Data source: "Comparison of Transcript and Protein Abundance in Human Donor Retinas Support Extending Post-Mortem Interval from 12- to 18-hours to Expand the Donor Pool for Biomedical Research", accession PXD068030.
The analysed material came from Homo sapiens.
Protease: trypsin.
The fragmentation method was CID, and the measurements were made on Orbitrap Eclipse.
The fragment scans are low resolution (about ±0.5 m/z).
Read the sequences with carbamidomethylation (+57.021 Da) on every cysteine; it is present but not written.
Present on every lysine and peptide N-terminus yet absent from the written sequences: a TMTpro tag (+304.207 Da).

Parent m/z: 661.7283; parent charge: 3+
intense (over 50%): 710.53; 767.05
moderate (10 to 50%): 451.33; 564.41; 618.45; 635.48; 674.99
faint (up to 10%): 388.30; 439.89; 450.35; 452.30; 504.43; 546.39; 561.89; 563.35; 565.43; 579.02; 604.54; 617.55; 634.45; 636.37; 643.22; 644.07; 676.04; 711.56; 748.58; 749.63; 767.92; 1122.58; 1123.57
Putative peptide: LAM[+15.9949]LEEDLLALK
Confidence: 99%
Could also be: n/a
Monoisotopic mass: 1982.1619 Da
Mass error: +0.6 ppm
Explained intensity: 76%
Bonds covered: 5 of 11
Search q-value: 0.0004
Measured neutral mass: 1982.163 Da
Residues the ladder does not order: L1-D7
Fragment annotation: b10++ at 710.53, b11++ at 767.05, y1 at 451.33, y2 at 564.41, y3 at 635.48, b7++ at 561.89, y1 isotope at 452.30, y2 isotope at 565.43, b7 at 1122.58, y4 at 748.58, y2-H2O at 546.39, b7 isotope at 1123.57, y4 isotope at 749.63